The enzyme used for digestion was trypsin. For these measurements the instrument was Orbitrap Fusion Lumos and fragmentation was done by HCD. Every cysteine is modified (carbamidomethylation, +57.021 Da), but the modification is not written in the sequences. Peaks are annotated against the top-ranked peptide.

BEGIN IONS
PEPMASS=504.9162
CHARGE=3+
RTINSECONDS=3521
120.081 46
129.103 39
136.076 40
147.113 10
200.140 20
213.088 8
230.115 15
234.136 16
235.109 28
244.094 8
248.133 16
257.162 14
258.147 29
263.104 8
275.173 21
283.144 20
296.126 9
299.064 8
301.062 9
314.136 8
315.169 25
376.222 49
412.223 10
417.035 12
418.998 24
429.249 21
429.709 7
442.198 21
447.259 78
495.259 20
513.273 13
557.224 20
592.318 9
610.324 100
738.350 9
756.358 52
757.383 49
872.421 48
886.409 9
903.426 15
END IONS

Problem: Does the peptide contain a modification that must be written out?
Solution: No.

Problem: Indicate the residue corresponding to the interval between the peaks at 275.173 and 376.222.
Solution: The residue mass of threonine (T) is 101.048, which matches the gap of 101.049.

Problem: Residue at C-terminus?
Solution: Lysine (K)

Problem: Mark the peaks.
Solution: imm(F) at 120.081; y1-H2O+ at 129.103; imm(Y) at 136.076; y1+ at 147.113; b2+ at 200.140; int DP at 213.088; int TQ at 230.115; int YA at 235.109; int QD at 244.094; b5-H2O++ at 248.133; y2-H2O+ at 257.162; y2-NH3+ at 258.147; int DF at 263.104; y2+ at 275.173; int DPT-H2O at 296.126; int DPT at 314.136; b3+ at 315.169; y3+ at 376.222; b4+ at 412.223; y4-H2O+ at 429.249; int DPTQ at 442.198; y4+ at 447.259; b5-H2O+ at 495.259; b5+ at 513.273; y5-H2O+ at 592.318; y5+ at 610.324; b7-H2O+ at 738.350; b7+ at 756.358; y7+ at 872.421; b8+ at 903.426

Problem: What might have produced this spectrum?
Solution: AKDPTQDFYATQK
ID confidence: near certain

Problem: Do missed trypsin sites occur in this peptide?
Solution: Uncut after K2; total 1.

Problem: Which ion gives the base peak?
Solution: m/z 610.324 is due to y5+, that is, the last 5 residues (YATQK), charge 1+.